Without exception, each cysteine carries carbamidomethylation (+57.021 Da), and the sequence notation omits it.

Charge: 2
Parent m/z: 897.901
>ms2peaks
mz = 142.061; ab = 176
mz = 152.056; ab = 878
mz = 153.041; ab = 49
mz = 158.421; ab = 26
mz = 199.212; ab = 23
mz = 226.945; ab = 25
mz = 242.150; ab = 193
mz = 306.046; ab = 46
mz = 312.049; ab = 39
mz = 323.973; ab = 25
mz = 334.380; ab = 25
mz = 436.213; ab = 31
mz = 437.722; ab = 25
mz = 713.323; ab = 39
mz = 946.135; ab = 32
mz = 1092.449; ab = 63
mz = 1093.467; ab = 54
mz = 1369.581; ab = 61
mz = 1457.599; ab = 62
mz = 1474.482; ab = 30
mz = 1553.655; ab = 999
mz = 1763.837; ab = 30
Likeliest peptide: LQPSGGYSYENYSSSR
Estimated probability: 0.90
Runners-up: none in contention
Chemical formula: C77H111N21O29; Theoretical neutral mass: 1793.7857 Da; Matched intensity: 47%; Cleavages seen: 5 of 15; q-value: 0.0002; Taxon: Caenorhabditis elegans; Observed mass: 1793.787 Da; Stretches of unproven order: L1-Q2, P3-S4, G5-Y7, S8-E10, N11-Y12, S13-R16
Interpreted peaks: {"y14": 1553.655, "b2": 242.150, "y9": 1092.449, "y12": 1369.581, "y6": 713.323, "y4": 436.213}

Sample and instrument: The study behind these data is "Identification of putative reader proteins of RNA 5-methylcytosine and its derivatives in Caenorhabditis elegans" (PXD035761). The analysed material came from Caenorhabditis elegans. Experimental condition: material: whole worm lysate, RNA bait pulldown; time: gravid adult; medium: NGM plates with E. coli HB101. The protein sample was treated with trypsin for digestion. Spectra were acquired on Q Exactive. Peaks come from MaxQuant's processed lists, in which most multiply charged fragments are given as 1+.